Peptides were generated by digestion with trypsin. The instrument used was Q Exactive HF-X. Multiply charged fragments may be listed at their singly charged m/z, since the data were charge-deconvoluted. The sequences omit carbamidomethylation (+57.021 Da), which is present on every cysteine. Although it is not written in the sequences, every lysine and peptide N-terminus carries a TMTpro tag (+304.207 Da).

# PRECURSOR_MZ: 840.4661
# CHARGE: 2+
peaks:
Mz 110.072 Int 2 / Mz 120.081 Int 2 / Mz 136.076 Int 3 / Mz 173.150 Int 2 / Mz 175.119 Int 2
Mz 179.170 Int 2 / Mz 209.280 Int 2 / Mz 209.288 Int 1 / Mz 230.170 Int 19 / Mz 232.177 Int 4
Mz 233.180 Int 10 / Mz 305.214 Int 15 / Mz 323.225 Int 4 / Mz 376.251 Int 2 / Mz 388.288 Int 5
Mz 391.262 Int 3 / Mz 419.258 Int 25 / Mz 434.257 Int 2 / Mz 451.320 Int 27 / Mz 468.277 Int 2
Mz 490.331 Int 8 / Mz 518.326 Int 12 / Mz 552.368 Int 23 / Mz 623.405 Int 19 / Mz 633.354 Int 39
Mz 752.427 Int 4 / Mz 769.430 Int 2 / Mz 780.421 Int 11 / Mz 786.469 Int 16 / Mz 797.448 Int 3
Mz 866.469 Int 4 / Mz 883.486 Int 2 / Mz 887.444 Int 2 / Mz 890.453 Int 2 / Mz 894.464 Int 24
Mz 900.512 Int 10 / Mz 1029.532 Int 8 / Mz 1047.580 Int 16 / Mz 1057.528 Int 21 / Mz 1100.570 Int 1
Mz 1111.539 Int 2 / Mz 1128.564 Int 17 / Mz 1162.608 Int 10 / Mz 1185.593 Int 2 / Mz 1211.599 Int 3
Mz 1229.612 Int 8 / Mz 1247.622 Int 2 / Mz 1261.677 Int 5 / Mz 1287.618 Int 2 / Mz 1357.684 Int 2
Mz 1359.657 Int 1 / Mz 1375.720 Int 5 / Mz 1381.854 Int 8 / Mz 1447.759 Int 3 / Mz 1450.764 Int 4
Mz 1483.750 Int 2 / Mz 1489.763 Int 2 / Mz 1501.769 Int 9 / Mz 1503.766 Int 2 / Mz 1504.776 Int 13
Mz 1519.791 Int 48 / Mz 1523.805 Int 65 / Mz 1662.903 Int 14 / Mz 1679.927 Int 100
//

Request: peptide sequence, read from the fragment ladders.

The precursor m/z of 840.4661 at charge 2+ translates to a neutral mass of 1678.918 Da.

y series read C-terminus first; origin at water plus a proton (19.018):
y1 451.320: +432.302 = K(+304.21)
y2 552.368: +101.048 = T
y3 623.405: +71.037 = A
y4 786.469: +163.064 = Y
y5 900.512: +114.043 = N
y6 1047.580: +147.068 = F
y7 1162.608: +115.028 = D
y8 1261.677: +99.069 = V
Intact peptide (MH+) less the final y ion: 418.25 = N with the terminal +304.21

b ladder from the N-terminus, baseline proton = 1.007:
b1 419.258: +418.251 = N with the terminal +304.21
b2 518.326: +99.068 = V
b3 633.354: +115.028 = D
b4 780.421: +147.067 = F
b5 894.464: +114.043 = N
b6 1057.528: +163.064 = Y
b7 1128.564: +71.036 = A
b8 1229.612: +101.048 = T
Taking water and the last b ion from MH+ leaves 432.30 = K(+304.21)

Matched to NVDFNYATK, 1678.918 Da calc.

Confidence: 0.99
Fragment ions: 120.081 is immonium F, 136.076 is immonium Y, 305.214 is intact tag, 391.262 is a1, 419.258 is b1, 451.320 is y1, 490.331 is a2, 518.326 is b2, 552.368 is y2, 623.405 is y3, 633.354 is b3, 752.427 is a4, 780.421 is b4, 786.469 is y4, 866.469 is a5, 883.486 is y5-NH3, 894.464 is b5, 900.512 is y5, 1029.532 is a6, 1047.580 is y6, 1057.528 is b6, 1100.570 is a7, 1111.539 is b7-NH3, 1128.564 is b7, 1162.608 is y7, 1211.599 is b8-H2O, 1229.612 is b8, 1261.677 is y8, 1679.927 is precursor